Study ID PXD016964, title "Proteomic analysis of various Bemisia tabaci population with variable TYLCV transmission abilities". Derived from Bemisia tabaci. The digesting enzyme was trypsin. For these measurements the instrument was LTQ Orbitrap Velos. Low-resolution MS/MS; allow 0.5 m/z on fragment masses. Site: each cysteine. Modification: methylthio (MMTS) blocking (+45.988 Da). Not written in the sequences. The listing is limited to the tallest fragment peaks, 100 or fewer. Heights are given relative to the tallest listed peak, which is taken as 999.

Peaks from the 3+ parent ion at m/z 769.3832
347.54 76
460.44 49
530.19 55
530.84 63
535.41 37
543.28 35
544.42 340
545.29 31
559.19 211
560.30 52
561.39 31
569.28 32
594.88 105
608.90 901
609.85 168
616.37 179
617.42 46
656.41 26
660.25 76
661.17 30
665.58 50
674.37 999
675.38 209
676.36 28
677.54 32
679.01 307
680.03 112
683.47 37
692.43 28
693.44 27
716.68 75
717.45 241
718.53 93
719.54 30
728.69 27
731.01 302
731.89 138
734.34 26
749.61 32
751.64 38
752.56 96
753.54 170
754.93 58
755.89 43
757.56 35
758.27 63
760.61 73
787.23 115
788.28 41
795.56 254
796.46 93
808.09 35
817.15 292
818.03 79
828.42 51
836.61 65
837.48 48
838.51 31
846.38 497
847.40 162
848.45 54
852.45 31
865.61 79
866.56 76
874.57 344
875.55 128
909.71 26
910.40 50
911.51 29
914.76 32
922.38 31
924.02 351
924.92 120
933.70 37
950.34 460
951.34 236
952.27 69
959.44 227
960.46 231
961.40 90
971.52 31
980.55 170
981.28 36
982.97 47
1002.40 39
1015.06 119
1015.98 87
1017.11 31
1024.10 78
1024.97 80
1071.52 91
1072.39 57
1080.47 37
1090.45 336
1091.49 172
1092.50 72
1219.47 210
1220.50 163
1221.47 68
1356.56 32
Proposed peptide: TREGN[Deamidated]DLYHEMIETGVISLK
Probability: 95%
Alternative assignments: none found
Explained intensity: 67%
Cleavages seen: 14 of 19
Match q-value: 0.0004
From protein: ATP synthase subunit beta (BEMITA_LOCUS2140, A0A9P0A2J4)
Organism: Bemisia tabaci
Observed mass: 2305.128 Da
Residues the ladder does not order: T1-R2, G4-D6, G15-V16, S18-L19
Fragment annotation: 674.37 -> b11^2 or b6 | 608.90 -> b10^2 | 846.38 -> y8 | 950.34 -> b8 | 924.02 -> b16^2 | 874.57 -> y15^2 or b15^2 | 544.42 -> b9^2 | 1090.45 -> y10 | 679.01 -> y12^2 | 731.01 -> b12^2 | 817.15 -> y14^2 | 795.56 -> b13^2 | 717.45 -> y7 | 951.34 -> b8 13C | 960.46 -> y17^2 | 959.44 -> y9 | 559.19 -> b5 or y5 | 1219.47 -> y11 | 616.37 -> y6 | 1091.49 -> y10 13C | 980.55 -> b17^2 | 1220.50 -> y11 13C | 847.40 -> y8 13C | 1015.06 -> b18-18^2 | 787.23 -> b7 | 718.53 -> y7 13C | 1071.52 -> b19-18^2 | 1024.97 -> y18^2 | 828.42 -> y8-18 | 617.42 -> y6 13C | 788.28 -> b7 13C | 1080.47 -> b19^2 | 1356.56 -> y12